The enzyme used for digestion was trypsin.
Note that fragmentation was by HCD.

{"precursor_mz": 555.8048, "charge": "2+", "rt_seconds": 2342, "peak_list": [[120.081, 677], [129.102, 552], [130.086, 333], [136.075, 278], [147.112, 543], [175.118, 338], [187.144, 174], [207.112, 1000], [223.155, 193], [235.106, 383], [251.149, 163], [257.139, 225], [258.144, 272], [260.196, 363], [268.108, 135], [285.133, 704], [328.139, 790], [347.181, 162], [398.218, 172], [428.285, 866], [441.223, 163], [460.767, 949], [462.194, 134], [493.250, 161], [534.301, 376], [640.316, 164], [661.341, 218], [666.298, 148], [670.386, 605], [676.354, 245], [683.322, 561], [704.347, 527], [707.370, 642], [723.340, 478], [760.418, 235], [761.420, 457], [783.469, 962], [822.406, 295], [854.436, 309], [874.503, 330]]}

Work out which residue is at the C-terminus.
Lysine (K)

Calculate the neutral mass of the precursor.
Neutral mass = 2 × (m/z − 1.00728) = 1109.595 Da.

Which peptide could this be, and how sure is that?
#1 [+43.0058]-FHINQPALK	firm

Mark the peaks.
120.081 -> imm. F; 129.102 -> y1-H2O; 130.086 -> y1-NH3; 147.112 -> y1; 223.155 -> internal HI-CO; 251.149 -> internal HI; 260.196 -> y2; 328.139 -> b2; 428.285 -> y4; 441.223 -> b3; 460.767 -> y8++; 493.250 -> internal HINQ; 666.298 -> b5-NH3; 670.386 -> y6; 683.322 -> b5; 783.469 -> y7

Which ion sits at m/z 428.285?
m/z 428.285, ion y4, the last 4 residues (PALK), charge 1+.